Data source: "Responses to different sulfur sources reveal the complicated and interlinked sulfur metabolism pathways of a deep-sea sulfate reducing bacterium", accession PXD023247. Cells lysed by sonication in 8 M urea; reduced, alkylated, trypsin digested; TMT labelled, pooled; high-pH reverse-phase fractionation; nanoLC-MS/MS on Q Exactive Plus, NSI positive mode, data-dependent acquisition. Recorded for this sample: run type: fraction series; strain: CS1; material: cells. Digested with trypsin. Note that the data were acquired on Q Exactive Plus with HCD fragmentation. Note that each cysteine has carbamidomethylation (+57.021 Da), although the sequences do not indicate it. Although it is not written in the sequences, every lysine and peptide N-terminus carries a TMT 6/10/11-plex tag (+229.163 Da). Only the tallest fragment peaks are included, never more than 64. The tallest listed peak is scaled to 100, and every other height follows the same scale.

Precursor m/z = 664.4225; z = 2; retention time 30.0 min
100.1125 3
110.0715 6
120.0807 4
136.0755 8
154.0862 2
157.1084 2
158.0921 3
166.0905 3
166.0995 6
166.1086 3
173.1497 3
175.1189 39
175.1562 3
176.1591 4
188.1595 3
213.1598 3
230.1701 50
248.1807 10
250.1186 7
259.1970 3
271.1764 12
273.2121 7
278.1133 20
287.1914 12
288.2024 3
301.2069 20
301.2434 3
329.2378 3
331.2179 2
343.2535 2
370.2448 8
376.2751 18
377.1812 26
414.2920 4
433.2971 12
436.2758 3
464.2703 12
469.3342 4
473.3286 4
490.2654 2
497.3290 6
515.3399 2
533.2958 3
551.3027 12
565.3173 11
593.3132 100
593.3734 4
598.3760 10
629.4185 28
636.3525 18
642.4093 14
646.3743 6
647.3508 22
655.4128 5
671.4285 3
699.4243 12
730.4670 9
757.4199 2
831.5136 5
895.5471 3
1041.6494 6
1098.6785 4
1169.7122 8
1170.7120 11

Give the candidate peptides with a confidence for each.
GPLTTPVGK
Match confidence: secure

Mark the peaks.
230.1701: whole tag; 259.1970: a_1; 287.1914: b_1; 376.2751: y_1; 433.2971: y_2; 469.3342: a_3; 497.3290: b_3; 515.3399: y_3-17; 598.3760: b_4; 629.4185: y_4; 655.4128: p-18(2+); 671.4285: a_5; 699.4243: b_5; 730.4670: y_5; 831.5136: y_6; 895.5471: b_7; 1041.6494: y_8